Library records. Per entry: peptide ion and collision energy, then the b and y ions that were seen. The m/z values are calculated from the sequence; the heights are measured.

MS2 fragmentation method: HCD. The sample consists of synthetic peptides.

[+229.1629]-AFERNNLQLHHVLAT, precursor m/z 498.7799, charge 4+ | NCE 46
(120.066 3799) y1
(191.103 600) y2
(301.207 500) b1
(367.213 300) b4^2
(424.235 400) b5^2
(448.276 400) b2
(481.256 1700) b6^2
(515.615 100) y13^3
(537.798 1100) b7^2
(577.318 600) b3
(601.339 400) b13^3
(601.828 10000) b8^2
(658.370 3799) b9^2
(726.899 1801) b10^2
(733.419 100) b4
(961.505 200) b6
(1074.589 200) b7
(1202.648 900) b8
(1315.732 900) b9

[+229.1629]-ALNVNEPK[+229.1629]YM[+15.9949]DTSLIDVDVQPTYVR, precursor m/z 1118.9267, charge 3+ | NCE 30
(175.119 2000) y1
(301.207 2500) b1
(414.291 2500) b2
(528.334 1500) b3
(627.403 2000) b4
(635.351 3999) y5
(662.903 3000) b8^2
(741.446 1500) b5
(744.435 2500) b9^2
(763.410 1000) y6
(817.952 1500) b10^2
(862.478 10000) y7
(870.488 6001) b6
(875.466 8999) b11^2
(925.990 1000) b12^2
(969.506 2000) b13^2
(977.505 2500) y8
(1026.048 3999) b14^2
(1076.573 7998) y9
(1082.590 4500) b15^2
(1140.103 7002) b16^2
(1189.638 2000) b17^2
(1191.600 3501) y10
(1243.146 5000) y19^2
(1247.151 7002) b18^2
(1296.685 2000) b19^2
(1304.684 3000) y11
(1307.667 1000) y20^2
(1360.714 2500) b20^2
(1364.689 2000) y21^2
(1414.223 500) y22^2
(1417.769 1000) y12
(1471.244 500) y23^2
(1504.801 1500) y13
(1527.786 500) y24^2
(1590.831 1000) b24^2
(1605.848 3999) y14
(1720.875 500) y15

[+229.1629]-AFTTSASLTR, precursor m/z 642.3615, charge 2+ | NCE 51
(175.119 10000) y1
(276.167 1400) y2
(301.207 8999) b1
(389.251 700) y3
(448.276 6201) b2
(476.283 600) y4
(547.320 500) y5
(549.323 3999) b3
(634.352 500) y6
(650.371 2600) b4
(735.400 400) y7
(737.403 2900) b5
(808.440 800) b6
(836.447 200) y8
(895.472 300) b7

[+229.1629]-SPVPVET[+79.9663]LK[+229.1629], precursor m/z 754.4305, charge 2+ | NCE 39
(317.202 10000) b1
(376.276 7202) y1
(414.255 1000) b2
(489.360 4199) y2
(498.272 300) y6^2
(513.323 7998) b3
(610.376 300) b4
(709.445 1300) b5
(838.487 1000) b6
(995.538 300) y6

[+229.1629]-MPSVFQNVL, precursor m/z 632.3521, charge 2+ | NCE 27
(231.170 800) y2
(345.213 300) y3
(361.211 900) b1
(473.272 200) y4
(545.295 700) b3
(644.364 10000) b4
(791.432 5298) b5
(919.491 3101) b6
(1033.534 3301) b7

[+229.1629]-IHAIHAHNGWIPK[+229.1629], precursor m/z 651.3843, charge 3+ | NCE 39
(240.660 200) b2^2
(276.179 200) b3^2
(332.721 100) b4^2
(343.254 1200) b1
(376.276 2000) y1
(401.250 1200) b5^2
(436.769 600) b6^2
(473.328 10000) y2
(480.313 1801) b2
(505.298 400) b7^2
(540.811 200) y7^2
(551.350 3301) b3
(562.320 700) b8^2
(586.413 900) y3
(590.831 1000) b9^2
(664.434 2800) b4
(683.870 200) b10^2
(740.412 200) b11^2
(772.492 100) y4
(801.493 1200) b5
(829.513 400) y5
(872.530 700) b6
(943.556 300) y6

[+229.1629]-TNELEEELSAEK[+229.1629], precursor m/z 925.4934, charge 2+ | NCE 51
(331.218 5698) b1
(376.276 3000) y1
(445.261 6299) b2
(505.318 800) y2
(574.303 10000) b3
(576.355 500) y3
(663.387 700) y4
(687.387 3000) b4
(816.430 3301) b5
(945.473 1500) b6
(1074.515 700) b7

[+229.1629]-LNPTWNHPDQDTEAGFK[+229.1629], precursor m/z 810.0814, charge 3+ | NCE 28
(343.254 1700) b1
(376.276 2700) y1
(457.297 3000) b2
(523.344 1600) y2
(546.793 6802) b7^2
(562.793 200) y8^2
(580.366 6401) y3
(595.319 600) b8^2
(651.403 6001) y4
(652.833 6201) b9^2
(655.398 2200) b4
(668.833 10000) y10^2
(716.862 2700) b10^2
(737.362 2700) y11^2
(774.376 6499) b11^2
(780.445 2800) y5
(794.384 1200) y12^2
(824.899 1500) b12^2
(841.477 2100) b5
(881.493 4500) y6
(887.423 400) y13^2
(889.421 3401) b13^2
(924.939 2400) b14^2
(953.450 800) b15^2
(955.520 7202) b6
(986.474 1400) y15^2
(996.520 2200) y7
(1026.984 400) b16^2
(1043.495 1000) y16^2
(1092.579 6001) b7
(1124.578 1899) y8
(1239.605 1000) y9
(1336.658 5898) y10
(1473.717 200) y11

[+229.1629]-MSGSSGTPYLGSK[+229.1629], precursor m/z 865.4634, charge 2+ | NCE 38
(361.211 4900) b1
(376.276 3999) y1
(448.243 2400) b2
(463.308 2100) y2
(505.264 1400) b3
(520.329 7598) y3
(592.296 2400) b4
(633.413 4199) y4
(679.328 1899) b5
(736.350 3401) b6
(796.477 900) y5
(837.397 7100) b7
(893.529 10000) y6
(994.577 800) y7
(1051.599 900) y8
(1097.513 2600) b9
(1210.598 1200) b10
(1225.663 500) y10
(1267.619 500) b11
(1369.716 1600) y12

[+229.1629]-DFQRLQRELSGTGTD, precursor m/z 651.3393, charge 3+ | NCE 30
(235.092 135) y2
(345.197 270) b1
(651.859 10000) b8^2

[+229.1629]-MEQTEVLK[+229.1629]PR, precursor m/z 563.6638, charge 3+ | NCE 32
(175.119 1600) y1
(272.172 3601) y2
(315.218 800) y3^2
(361.211 1200) b1
(371.760 800) y4^2
(421.295 10000) y5^2
(485.816 800) y6^2
(490.253 2000) b2
(536.340 800) y7^2
(600.369 2400) y8^2
(618.312 2000) b3
(629.430 1200) y3
(664.890 2800) y9^2
(709.410 9600) b8^2
(719.360 1600) b4
(742.514 1600) y4
(757.936 2400) b9^2
(841.582 1200) y5
(848.402 6401) b5
(947.471 1600) b6
(970.625 800) y6
(1060.555 400) b7
(1071.672 400) y7

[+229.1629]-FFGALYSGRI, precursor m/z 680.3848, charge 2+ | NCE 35
(345.224 625) y3
(377.239 8750) b1
(432.257 1250) y4
(524.307 3750) b2
(581.328 3125) b3
(595.320 1875) y5
(614.837 5625) b9^2
(652.366 8750) b4
(708.404 1250) y6
(765.450 10000) b5
(779.441 1250) y7
(836.462 3750) y8
(928.513 3750) b6
(983.531 5625) y9
(1015.545 1250) b7
(1072.567 1250) b8

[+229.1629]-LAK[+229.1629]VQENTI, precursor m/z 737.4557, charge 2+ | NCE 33
(132.102 100) y1
(233.150 500) y2
(343.254 2500) b1
(414.291 1100) b2
(435.812 2100) b4^2
(476.235 200) y4
(499.842 3799) b5^2
(564.363 6699) b6^2
(604.294 200) y5
(621.385 9800) b7^2
(671.908 10000) b8^2
(771.549 1200) b3
(870.618 900) b4
(998.676 600) b5
(1060.620 700) y7
(1127.719 500) b6
(1131.657 1801) y8
(1241.762 400) b7

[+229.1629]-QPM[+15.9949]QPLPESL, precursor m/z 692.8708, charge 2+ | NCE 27
(132.102 200) y1
(219.134 800) y2
(348.177 200) y3
(358.229 1000) b1
(445.229 10000) y4
(558.313 100) y5
(602.317 500) b3
(655.366 800) y6
(730.376 3799) b4
(940.512 8701) b6
(1027.513 200) y9
(1166.608 300) b8